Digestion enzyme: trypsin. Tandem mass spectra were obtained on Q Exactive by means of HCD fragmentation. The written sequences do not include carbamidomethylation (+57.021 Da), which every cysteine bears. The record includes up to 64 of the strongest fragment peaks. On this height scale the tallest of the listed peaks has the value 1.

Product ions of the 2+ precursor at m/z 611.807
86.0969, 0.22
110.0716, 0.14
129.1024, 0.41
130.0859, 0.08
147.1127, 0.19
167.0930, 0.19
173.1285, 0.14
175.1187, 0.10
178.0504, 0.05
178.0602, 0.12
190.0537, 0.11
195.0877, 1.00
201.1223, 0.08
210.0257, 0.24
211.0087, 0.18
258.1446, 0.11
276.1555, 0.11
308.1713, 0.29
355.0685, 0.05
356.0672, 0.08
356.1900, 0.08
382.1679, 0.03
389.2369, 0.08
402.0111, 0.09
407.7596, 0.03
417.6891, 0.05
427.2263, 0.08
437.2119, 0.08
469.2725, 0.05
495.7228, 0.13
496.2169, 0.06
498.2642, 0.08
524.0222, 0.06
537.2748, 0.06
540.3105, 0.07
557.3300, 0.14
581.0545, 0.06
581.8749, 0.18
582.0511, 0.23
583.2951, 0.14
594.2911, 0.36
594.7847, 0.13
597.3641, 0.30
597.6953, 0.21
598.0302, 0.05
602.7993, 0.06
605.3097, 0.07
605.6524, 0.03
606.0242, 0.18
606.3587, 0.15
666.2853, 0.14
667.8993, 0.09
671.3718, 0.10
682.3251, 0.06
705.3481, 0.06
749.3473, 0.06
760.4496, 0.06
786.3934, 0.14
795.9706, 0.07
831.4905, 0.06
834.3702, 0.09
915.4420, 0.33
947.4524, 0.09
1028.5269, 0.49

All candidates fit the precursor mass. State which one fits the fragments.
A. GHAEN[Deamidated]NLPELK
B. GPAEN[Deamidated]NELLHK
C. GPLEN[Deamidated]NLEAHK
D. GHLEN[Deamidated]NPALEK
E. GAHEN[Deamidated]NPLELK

Option D. Compare the matched b and y ions: 7 for A, 2 for B, 3 for C, 17 for D and 5 for E.

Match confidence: fairly high
Alternative assignments: GHLENN[Deamidated]PALEK - very low
Fragment annotation for the first candidate:
86.0969,immonium L/I
110.0716,immonium H
129.1024,y1-H2O
130.0859,y1-NH3
147.1127,y1
167.0930,a2
195.0877,b2
258.1446,y2-H2O
276.1555,y2
308.1713,b3
382.1679,b7^2+
389.2369,y3
417.6891,b8^2+
437.2119,b4
540.3105,y5-NH3
557.3300,y5
583.2951,y10^2+
602.7993,precursor-H2O^2+
666.2853,b6
671.3718,y6
786.3934,y7
834.3702,b8
915.4420,y8
947.4524,b9
1028.5269,y9